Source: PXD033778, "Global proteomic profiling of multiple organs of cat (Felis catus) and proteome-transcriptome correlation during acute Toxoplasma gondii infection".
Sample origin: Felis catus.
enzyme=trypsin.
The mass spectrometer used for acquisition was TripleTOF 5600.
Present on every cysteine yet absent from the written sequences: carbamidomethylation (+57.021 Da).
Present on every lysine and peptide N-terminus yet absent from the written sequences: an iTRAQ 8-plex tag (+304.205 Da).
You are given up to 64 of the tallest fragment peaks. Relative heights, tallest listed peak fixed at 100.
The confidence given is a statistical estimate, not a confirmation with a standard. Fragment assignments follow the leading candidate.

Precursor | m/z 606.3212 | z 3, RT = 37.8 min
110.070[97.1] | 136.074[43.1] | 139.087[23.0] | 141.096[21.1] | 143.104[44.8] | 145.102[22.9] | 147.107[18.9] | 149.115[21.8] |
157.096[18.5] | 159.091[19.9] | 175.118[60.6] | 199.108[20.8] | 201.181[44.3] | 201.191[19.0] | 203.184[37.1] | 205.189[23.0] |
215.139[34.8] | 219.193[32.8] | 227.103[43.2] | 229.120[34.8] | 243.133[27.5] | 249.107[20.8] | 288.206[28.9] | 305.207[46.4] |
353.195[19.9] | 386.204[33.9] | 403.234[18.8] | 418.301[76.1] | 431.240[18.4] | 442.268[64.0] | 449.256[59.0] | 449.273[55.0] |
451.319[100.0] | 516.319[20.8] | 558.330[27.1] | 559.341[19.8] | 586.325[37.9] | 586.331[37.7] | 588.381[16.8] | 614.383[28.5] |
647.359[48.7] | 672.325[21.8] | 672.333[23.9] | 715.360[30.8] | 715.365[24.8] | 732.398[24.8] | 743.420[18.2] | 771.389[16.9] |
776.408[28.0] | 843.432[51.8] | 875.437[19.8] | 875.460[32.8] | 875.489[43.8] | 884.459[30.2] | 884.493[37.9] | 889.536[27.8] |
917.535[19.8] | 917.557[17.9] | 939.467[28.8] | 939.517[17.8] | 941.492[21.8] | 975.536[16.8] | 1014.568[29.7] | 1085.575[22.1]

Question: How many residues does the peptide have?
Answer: 13 residues.

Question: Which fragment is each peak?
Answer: {"y1": 175.118, "y3": 403.234, "y4": 516.319, "y5": 647.359, "y6": 776.408, "y7": 875.460, "b2": 449.273, "b3": 586.325, "b4": 715.365, "b5": 843.432, "y3-NH3": 386.204, "y9-NH3": 1085.575, "a3": 558.330, "immonium H": 110.070}

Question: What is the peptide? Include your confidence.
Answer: SGHEQVVEMLLDR
Conf.: 0.99

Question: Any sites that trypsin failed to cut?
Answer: The peptide contains none.

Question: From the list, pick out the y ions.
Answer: y1, y3, y4, y5, y6 and y7.

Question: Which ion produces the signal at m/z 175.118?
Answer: Identity of m/z 175.118: y1 - the last residue (R), charge 1+.

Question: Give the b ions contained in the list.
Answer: b2, b3, b4 and b5.